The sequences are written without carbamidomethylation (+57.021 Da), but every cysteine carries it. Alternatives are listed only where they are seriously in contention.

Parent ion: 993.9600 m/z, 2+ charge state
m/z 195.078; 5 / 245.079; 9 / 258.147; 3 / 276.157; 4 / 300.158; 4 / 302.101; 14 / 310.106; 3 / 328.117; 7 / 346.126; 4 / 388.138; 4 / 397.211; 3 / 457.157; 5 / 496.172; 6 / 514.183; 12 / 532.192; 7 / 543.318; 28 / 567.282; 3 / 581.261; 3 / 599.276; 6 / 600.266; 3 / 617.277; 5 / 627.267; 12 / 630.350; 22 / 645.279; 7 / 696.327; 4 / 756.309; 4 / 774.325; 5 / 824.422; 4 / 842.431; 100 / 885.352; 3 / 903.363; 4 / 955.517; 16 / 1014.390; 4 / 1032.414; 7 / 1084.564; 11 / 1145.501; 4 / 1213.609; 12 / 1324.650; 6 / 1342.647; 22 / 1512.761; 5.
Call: ETDEGIEEEIPDSPGIEK (99%)
PTMs: none; Elemental formula: C83H131N19O37; Theoretical neutral mass: 1985.8953 Da; Share of listed intensity explained: 91%; Measured neutral mass: 1985.905 Da
Peak labels:
245.079	internal DE
258.147	y2-H2O
276.157	y2
300.158	internal EGI
302.101	internal DEG
328.117	b3-H2O
346.126	b3
388.138	internal EEE
397.211	internal PGIE
457.157	b4-H2O
514.183	b5-H2O
532.192	b5
543.318	y5
567.282	internal PDSPGI
627.267	b6-H2O
630.350	y6
645.279	b6
756.309	b7-H2O
774.325	b7
824.422	y8-H2O
842.431	y8
885.352	b8-H2O
903.363	b8
955.517	y9
1014.390	b9-H2O
1032.414	b9
1084.564	y10
1145.501	b10
1213.609	y11
1324.650	y12-H2O
1342.647	y12
1512.761	y14

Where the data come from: The sample was sourced from Homo sapiens. The spectra were recorded with HCD fragmentation.